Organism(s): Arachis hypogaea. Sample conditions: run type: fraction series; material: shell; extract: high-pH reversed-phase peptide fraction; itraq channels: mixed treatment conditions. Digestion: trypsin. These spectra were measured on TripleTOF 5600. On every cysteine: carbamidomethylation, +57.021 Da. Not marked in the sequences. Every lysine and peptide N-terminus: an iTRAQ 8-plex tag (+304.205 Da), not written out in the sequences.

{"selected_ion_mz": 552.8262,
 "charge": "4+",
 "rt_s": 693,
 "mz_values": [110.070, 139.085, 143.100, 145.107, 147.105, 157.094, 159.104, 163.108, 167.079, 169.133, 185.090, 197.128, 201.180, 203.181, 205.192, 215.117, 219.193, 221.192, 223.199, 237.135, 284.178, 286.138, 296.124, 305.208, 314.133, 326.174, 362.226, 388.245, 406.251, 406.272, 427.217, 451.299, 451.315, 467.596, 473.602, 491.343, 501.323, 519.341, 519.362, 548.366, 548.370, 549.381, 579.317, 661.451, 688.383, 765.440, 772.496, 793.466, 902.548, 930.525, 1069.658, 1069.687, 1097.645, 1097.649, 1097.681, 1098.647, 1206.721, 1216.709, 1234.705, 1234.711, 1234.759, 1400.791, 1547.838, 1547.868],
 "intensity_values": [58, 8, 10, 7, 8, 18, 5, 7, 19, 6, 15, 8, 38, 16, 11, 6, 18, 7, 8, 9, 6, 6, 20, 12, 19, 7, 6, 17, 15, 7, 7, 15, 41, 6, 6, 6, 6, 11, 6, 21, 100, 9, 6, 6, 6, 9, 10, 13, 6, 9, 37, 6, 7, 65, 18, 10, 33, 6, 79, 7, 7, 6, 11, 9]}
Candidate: TIPRPVEHPSELPK
Chance of being right: 0.99
Alternative assignments: nothing close
PTMs: only the fixed ones
Molecular formula: C86[13C]14H166N26[15N]2O27
Calculated mass: 2207.2888 Da
Precursor mass error: -5.9 ppm
Measured neutral mass: 2207.276 Da
Order taken from the database: T1-I2, P3-R4, P5-E7, P9-S10
Marked peaks: 110.070 imm H, 296.124 int. PSE-H2O, 314.133 int. PSE, 427.217 int. PSEL, 451.315 y1, 473.602 b10^3, 491.343 a2, 519.341 b2, 548.370 y2, 579.317 int. PRPVE, 661.451 y3, 772.496 b4, 1069.658 a7, 1097.649 b7, 1098.647 b7+i, 1206.721 a8, 1216.709 b8-H2O, 1234.711 b8, 1400.791 b10-H2O, 1547.838 b11